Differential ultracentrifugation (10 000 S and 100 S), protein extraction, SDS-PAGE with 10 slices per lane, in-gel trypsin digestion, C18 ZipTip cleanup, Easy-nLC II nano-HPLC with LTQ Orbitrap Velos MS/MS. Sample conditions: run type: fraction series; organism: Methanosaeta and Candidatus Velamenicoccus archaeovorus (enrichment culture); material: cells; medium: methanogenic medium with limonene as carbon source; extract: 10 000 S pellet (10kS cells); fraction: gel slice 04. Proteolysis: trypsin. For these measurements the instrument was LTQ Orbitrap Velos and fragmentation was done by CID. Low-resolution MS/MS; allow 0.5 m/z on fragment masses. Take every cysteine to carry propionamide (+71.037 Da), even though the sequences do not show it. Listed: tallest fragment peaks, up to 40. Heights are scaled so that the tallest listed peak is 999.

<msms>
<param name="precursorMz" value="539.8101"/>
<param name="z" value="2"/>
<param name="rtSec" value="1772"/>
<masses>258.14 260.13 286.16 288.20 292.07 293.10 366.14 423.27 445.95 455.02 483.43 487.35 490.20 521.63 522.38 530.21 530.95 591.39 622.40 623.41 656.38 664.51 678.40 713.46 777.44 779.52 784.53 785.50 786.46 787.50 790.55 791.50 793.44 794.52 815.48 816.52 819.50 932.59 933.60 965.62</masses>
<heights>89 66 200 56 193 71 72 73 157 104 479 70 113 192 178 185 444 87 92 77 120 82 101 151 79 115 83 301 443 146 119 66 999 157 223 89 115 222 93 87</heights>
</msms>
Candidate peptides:
1. LGEDKIYLK, 0.99
Modified residues: none
Chemical formula: C50H83N11O15
Theoretical neutral mass: 1077.6070 Da
Precursor mass error: -1.3 ppm
Explained intensity: 29%
Bonds covered: 7 of 8
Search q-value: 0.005
Order not fixed by the main ion series: K5-I6
Ions assigned:
y2: 260.13
y3: 423.27
y7(2+): 455.02
y8(2+): 483.43
precursor-H2O(2+): 530.95
b6: 656.38
y5: 664.51
y6: 779.52
b7: 819.50
b8: 932.59
b8+i: 933.60
y8: 965.62